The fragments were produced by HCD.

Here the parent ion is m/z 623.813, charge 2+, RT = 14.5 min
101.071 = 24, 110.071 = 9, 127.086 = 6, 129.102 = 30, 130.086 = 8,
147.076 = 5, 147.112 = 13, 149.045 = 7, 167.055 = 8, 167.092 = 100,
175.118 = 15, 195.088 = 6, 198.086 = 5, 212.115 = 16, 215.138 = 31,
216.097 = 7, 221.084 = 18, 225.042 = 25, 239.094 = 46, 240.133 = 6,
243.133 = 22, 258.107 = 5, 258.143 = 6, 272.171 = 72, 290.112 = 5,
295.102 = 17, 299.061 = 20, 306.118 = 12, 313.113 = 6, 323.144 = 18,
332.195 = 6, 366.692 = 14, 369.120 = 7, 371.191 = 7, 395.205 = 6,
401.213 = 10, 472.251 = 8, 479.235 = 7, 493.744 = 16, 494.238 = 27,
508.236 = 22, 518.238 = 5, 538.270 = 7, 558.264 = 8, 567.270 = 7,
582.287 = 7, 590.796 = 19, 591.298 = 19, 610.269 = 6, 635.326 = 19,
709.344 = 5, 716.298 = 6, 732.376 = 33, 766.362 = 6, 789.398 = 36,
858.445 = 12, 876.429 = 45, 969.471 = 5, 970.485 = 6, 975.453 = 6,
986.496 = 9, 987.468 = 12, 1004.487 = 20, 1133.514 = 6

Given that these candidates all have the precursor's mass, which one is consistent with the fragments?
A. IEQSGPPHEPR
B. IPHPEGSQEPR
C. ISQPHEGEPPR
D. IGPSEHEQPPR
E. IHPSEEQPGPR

(A)

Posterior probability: 0.99
Assigned peaks:
175.118,y1
272.171,y2
401.213,y3
538.270,y4
635.326,y5
732.376,y6
366.692,y6 2+
789.398,y7
395.205,y7 2+
876.429,y8
1004.487,y9
567.270,y10 2+
243.133,b2
371.191,b3
709.344,b7
975.453,b9
987.468,y9-NH3
493.744,y9-H2O 2+
494.238,y9-NH3 2+
558.264,y10-H2O 2+
215.138,a2
198.086,internal-QS-H2O
216.097,internal-QS
258.107,internal-EQ
101.071,imm. Q
110.071,imm. H